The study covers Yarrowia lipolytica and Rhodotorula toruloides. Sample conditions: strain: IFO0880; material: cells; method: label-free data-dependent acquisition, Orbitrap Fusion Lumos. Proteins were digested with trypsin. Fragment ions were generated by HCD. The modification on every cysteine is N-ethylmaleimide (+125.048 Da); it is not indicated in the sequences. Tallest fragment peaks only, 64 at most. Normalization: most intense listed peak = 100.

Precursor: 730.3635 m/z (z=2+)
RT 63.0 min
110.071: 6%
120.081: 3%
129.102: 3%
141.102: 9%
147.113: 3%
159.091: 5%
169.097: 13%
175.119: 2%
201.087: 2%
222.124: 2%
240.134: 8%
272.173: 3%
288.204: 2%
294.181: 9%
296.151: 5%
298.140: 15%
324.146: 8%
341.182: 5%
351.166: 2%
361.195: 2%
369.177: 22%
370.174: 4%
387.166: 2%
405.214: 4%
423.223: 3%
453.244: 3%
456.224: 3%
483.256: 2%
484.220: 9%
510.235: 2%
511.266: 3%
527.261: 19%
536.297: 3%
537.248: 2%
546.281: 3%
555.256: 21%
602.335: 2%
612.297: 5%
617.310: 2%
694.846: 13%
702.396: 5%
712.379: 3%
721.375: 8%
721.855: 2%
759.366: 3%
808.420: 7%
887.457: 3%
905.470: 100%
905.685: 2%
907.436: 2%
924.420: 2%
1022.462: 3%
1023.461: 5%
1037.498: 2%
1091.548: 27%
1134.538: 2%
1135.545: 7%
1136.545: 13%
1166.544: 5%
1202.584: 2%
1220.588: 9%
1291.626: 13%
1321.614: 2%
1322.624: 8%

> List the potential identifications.
APAEWPSGGAIEFK
Estimated confidence: confident, 99%
Lower-ranked matches: none in contention

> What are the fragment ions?
immonium F 120.08; y1-H2O 129.10; a2 141.10; y1 147.11; immonium W 159.09; b2 169.10; int AE 201.09; b3-H2O 222.12; b3 240.13; y2 294.18; int PAE 298.14; a4 341.18; b4-H2O 351.17; y7 2+ 361.20; b4 369.18; int PSGGA 370.17; int AEW 387.17; y3-H2O 405.21; y3 423.22; y9 2+ 453.24; int PSGGAI 483.26; int PAEW 484.22; a5 527.26; b5-H2O 537.25; y10 2+ 546.28; b5 555.26; y13 2+ 694.85; p-NH3 2+ 721.86; y8 808.42; y9-H2O 887.46; y9 905.47; b10 924.42; b11 1037.50; y10 1091.55; b12 1166.54; y11-H2O 1202.58; y11 1220.59; y12 1291.63

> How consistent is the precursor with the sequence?
Referenced to the computed m/z of 730.3644, the error is -1.3 ppm.

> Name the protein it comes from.
ABC transporter (AAT19DRAFT_14111, A0A2T0AAR4, Rhodotorula toruloides), residues 1196 to 1209 (not unique: other genes encoding it, 1).

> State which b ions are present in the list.
b2, b3, b4, b5, b10, b11 and b12.